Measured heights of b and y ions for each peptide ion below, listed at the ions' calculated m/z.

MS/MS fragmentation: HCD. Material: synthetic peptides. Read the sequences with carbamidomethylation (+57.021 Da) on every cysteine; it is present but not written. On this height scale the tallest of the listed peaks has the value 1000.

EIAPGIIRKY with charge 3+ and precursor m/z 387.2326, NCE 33
182.081 ... 40 "y1+"
243.134 ... 20 "b2+"
310.176 ... 20 "y2+"
346.726 ... 40 "y5++"
375.237 ... 140 "y6++"
423.763 ... 1000 "y7++"
459.282 ... 80 "y8++"
466.277 ... 80 "y3+"
579.361 ... 330 "y4+"
692.445 ... 160 "y5+"
749.467 ... 910 "y6+"
846.520 ... 70 "y7+"

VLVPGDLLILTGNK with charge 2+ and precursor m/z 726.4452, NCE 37
147.113 ... 20 "y1+"
213.160 ... 1000 "b2+"
261.156 ... 40 "y2+"
312.228 ... 30 "b3+"
318.177 ... 90 "y3+"
419.225 ... 200 "y4+"
532.309 ... 280 "y5+"
570.835 ... 120 "y11++"
645.393 ... 220 "y6+"
758.477 ... 140 "y7+"
871.561 ... 70 "y8+"
986.588 ... 50 "y9+"
1043.609 ... 140 "y10+"
1140.662 ... 290 "y11+"
1239.731 ... 20 "y12+"

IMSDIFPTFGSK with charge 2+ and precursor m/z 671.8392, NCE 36
147.113 ... 30 "y1+"
234.145 ... 30 "y2+"
245.132 ... 180 "b2+"
291.166 ... 140 "y3+"
332.164 ... 20 "b3+"
438.235 ... 270 "y4+"
447.191 ... 80 "b4+"
539.282 ... 100 "y5+"
636.335 ... 1000 "y6+"
783.404 ... 400 "y7+"
896.488 ... 110 "y8+"
1011.515 ... 60 "y9+"
1098.547 ... 260 "y10+"
1229.587 ... 40 "y11+"

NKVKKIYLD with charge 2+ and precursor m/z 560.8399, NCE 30
134.045 ... 40 "y1+"
243.145 ... 530 "b2+"
247.129 ... 360 "y2+"
342.214 ... 460 "b3+"
410.192 ... 100 "y3+"
437.779 ... 220 "b7++"
494.321 ... 1000 "b8++"
503.818 ... 330 "y8++"
598.404 ... 60 "b5+"
651.371 ... 210 "y5+"
711.488 ... 210 "b6+"
779.466 ... 550 "y6+"
874.551 ... 250 "b7+"
878.535 ... 820 "y7+"

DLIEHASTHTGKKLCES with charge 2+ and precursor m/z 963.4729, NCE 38
229.118 ... 1000 "b2+"
342.202 ... 310 "b3+"
395.123 ... 210 "y3+"
471.245 ... 80 "b4+"
508.207 ... 80 "y4+"
608.304 ... 410 "b5+"
636.302 ... 280 "y5+"
645.826 ... 90 "b12++"
679.341 ... 410 "b6+"
709.873 ... 50 "b13++"
728.354 ... 100 "y13++"
764.397 ... 60 "y6+"
766.373 ... 160 "b7+"
821.419 ... 230 "y7+"
846.430 ... 40 "b15++"
849.417 ... 170 "y15++"
867.421 ... 70 "b8+"
910.952 ... 40 "b16++"
922.466 ... 150 "y8+"
1004.480 ... 70 "b9+"
1059.525 ... 260 "y9+"
1160.573 ... 80 "y10+"
1247.605 ... 140 "y11+"
1290.644 ... 50 "b12+"
1318.642 ... 140 "y12+"
1455.701 ... 40 "y13+"

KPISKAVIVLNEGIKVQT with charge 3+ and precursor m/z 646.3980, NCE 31
120.066 ... 1000 "y1+"
226.155 ... 70 "b2+"
248.124 ... 140 "y2+"
339.239 ... 150 "b3+"
347.193 ... 60 "y3+"
362.739 ... 100 "b7++"
419.281 ... 400 "b8++"
426.271 ... 300 "b4+"
468.816 ... 440 "b9++"
475.287 ... 350 "y4+"
501.285 ... 40 "y9++"
525.358 ... 210 "b10++"
554.366 ... 160 "b5+"
582.379 ... 90 "b11++"
588.372 ... 120 "y5+"
625.403 ... 90 "b6+"
645.393 ... 560 "y6+"
675.411 ... 140 "b13++"
724.472 ... 310 "b7+"
731.953 ... 110 "b14++"
774.436 ... 260 "y7+"
837.556 ... 390 "b8+"
845.535 ... 90 "b16++"
888.479 ... 620 "y8+"
905.046 ... 70 "y17++"
936.624 ... 300 "b9+"
1001.563 ... 300 "y9+"
1049.708 ... 100 "b10+"
1100.631 ... 100 "y10+"
1213.715 ... 40 "y11+"

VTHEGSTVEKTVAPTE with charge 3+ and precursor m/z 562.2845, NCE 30
148.060 ... 1000 "y1+"
201.123 ... 140 "b2+"
249.108 ... 200 "y2+"
338.182 ... 150 "b3+"
346.161 ... 440 "y3+"
417.198 ... 110 "y4+"
467.225 ... 180 "b4+"
524.246 ... 40 "b5+"
534.770 ... 70 "b10++"
585.293 ... 150 "b11++"
611.278 ... 80 "b6+"
634.828 ... 130 "b12++"
670.346 ... 570 "b13++"
712.326 ... 170 "b7+"
718.873 ... 30 "b14++"
745.409 ... 30 "y7+"
769.396 ... 70 "b15++"
793.389 ... 120 "y15++"
811.394 ... 140 "b8+"
874.452 ... 60 "y8+"
940.437 ... 220 "b9+"
1068.532 ... 30 "b10+"
1339.685 ... 20 "b13+"

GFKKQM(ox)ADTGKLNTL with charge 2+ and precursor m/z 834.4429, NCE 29
233.150 ... 194 "y2+"
333.192 ... 83 "b3+"
347.193 ... 111 "y3+"
460.277 ... 83 "y4+"
461.287 ... 306 "b4+"
588.372 ... 83 "y5+"
589.346 ... 417 "b5+"
604.808 ... 333 "b11++"
645.393 ... 167 "y6+"
661.350 ... 639 "b12++"
668.350 ... 250 "y12++"
718.372 ... 1000 "b13++"
732.398 ... 417 "y13++"
736.381 ... 111 "b6+"
746.441 ... 528 "y7+"
768.896 ... 722 "b14++"
805.932 ... 56 "y14++"
807.418 ... 111 "b7+"
861.468 ... 167 "y8+"
922.445 ... 444 "b8+"
932.505 ... 167 "y9+"
1023.493 ... 83 "b9+"
1079.540 ... 194 "y10+"
1080.514 ... 111 "b10+"
1207.599 ... 250 "y11+"
1208.609 ... 306 "b11+"
1321.693 ... 139 "b12+"
1335.694 ... 222 "y12+"